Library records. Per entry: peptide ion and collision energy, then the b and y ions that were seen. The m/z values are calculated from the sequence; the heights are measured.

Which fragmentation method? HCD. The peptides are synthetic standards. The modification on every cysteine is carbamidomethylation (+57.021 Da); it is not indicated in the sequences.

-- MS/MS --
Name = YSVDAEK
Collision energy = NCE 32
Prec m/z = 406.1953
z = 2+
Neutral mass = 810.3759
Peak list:
147.113:22 [y1] / 251.103:14 [b2] / 276.155:20 [y2] /
347.193:38 [y3] / 462.219:47 [y4] / 561.288:45 [y5] /
648.320:100 [y6]

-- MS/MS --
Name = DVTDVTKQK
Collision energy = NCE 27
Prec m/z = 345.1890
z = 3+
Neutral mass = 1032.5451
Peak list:
147.113:15 [y1] / 215.103:18 [b2] / 252.661:5 [y4^2] /
275.171:13 [y2] / 302.195:20 [y5^2] / 316.150:7 [b3] /
359.708:29 [y6^2] / 403.266:13 [y3] / 410.232:100 [y7^2] /
504.314:49 [y4] / 603.382:51 [y5] / 718.409:24 [y6]

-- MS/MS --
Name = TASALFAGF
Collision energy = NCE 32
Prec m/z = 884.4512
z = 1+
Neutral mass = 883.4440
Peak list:
166.086:29 [y1] / 173.092:39 [b2] / 223.108:41 [y2] /
260.124:39 [b3] / 294.145:32 [y3] / 331.161:100 [b4] /
441.213:23 [y4] / 444.245:88 [b5] / 554.297:14 [y5] /
591.314:25 [b6] / 662.351:12 [b7]

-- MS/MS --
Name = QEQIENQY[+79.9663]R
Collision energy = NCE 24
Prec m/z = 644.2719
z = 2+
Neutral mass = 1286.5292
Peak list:
175.119:6 [y1] / 258.108:25 [b2] / 386.167:18 [b3] /
395.150:2 [y5^2] / 418.149:23 [y2] / 451.692:6 [y6^2] /
499.251:13 [b4] / 515.721:19 [y7^2] / 546.207:22 [y3] /
580.243:2 [y8^2] / 628.294:8 [b5] / 660.250:90 [y4] /
742.337:1 [b6] / 789.293:100 [y5] / 902.377:56 [y6] /
1030.435:12 [y7] / 1159.478:2 [y8]